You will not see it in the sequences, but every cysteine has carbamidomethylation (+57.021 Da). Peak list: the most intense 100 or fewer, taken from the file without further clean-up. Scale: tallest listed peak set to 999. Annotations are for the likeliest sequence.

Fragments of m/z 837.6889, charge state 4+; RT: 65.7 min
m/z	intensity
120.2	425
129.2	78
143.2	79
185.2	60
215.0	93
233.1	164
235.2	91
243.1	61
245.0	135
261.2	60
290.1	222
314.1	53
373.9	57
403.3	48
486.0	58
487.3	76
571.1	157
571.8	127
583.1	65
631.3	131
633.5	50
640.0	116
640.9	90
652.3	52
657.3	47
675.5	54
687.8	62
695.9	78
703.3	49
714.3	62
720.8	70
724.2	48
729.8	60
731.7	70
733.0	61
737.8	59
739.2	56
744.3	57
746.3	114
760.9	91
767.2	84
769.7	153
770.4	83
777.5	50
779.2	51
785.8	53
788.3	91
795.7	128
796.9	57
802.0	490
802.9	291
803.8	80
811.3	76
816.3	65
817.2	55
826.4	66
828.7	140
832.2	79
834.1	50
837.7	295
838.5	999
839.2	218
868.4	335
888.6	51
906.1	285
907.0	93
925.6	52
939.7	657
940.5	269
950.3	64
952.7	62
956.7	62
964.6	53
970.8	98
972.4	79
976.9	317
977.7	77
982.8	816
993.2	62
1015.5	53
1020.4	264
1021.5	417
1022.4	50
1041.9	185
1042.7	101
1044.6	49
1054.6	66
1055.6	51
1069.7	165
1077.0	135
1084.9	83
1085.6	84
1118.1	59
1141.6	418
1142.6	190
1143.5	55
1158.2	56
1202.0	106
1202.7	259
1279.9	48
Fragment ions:
1044.6 y10
1141.6 y11
640.0 y12²⁺
1021.5 y20²⁺
1085.6 y21²⁺
769.7 y22³⁺
1202.0 y23²⁺
802.0 y23³⁺
868.4 y25³⁺
906.1 y26³⁺
939.7 y27³⁺
982.8 y28³⁺
1020.4 y29³⁺
143.2 b2
290.1 b3
403.3 b4
731.7 b14²⁺
746.3 b7 or y7-NH3
120.2 F immonium
1142.6 y11 isotope
Sequence: AAFLETLAQPHQGPTVAVTHHPPSPLAADAFR
How sure: probable, 90%
Alternative assignments: none close
Molecular formula: C152H231N43O43; Precursor error: +1.6 ppm; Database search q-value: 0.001; Neutral mass: 3346.726 Da; Order not shown by the fragments: A8-Q9, G13-P14, T15-H20, P23-R32

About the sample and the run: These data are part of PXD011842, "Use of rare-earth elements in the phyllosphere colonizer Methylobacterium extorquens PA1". The analysed material came from Methylorubrum extorquens PA1. Sample details: strain: PA1; material: bacterial cells. Proteolysis was carried out with trypsin. The mass spectrometer used was Orbitrap Fusion, with HCD as the fragmentation method. Low-resolution MS/MS; allow 0.5 m/z on fragment masses.